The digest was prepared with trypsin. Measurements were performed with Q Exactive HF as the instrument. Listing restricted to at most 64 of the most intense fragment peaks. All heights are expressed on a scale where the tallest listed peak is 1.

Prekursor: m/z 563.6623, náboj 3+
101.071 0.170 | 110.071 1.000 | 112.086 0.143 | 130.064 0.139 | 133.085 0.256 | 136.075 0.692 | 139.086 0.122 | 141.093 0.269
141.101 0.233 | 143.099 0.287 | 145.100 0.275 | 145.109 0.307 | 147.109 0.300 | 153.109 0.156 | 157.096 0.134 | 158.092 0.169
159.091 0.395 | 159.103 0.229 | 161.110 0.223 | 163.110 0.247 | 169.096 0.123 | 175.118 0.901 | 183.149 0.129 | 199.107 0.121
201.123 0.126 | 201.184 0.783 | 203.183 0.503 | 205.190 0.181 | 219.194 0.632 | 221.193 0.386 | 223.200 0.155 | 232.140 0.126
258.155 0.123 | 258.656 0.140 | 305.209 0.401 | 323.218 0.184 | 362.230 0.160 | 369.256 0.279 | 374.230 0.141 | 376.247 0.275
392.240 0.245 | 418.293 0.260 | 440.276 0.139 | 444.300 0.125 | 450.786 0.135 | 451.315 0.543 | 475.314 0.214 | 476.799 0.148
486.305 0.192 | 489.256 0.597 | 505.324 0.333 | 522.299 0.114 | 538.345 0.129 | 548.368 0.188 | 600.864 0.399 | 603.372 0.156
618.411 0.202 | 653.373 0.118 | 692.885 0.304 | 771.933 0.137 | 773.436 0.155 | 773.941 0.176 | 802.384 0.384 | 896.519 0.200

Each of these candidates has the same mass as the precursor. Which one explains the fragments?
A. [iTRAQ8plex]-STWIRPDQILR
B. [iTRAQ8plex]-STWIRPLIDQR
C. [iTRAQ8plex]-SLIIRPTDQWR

[iTRAQ8plex]-SLIIRPTDQWR, candidate C.

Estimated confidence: 99%
Peak annotations:
m/z 175.118: y1
m/z 489.256: y3
m/z 305.209: tag ion
m/z 600.864: b8^2
m/z 159.091: imm. W
m/z 802.384: y6
m/z 505.324: b2
m/z 392.240: b1
m/z 618.411: b3
m/z 101.071: imm. Q
m/z 158.092: y1-NH3
m/z 112.086: imm. R-NH3
m/z 444.300: b5^2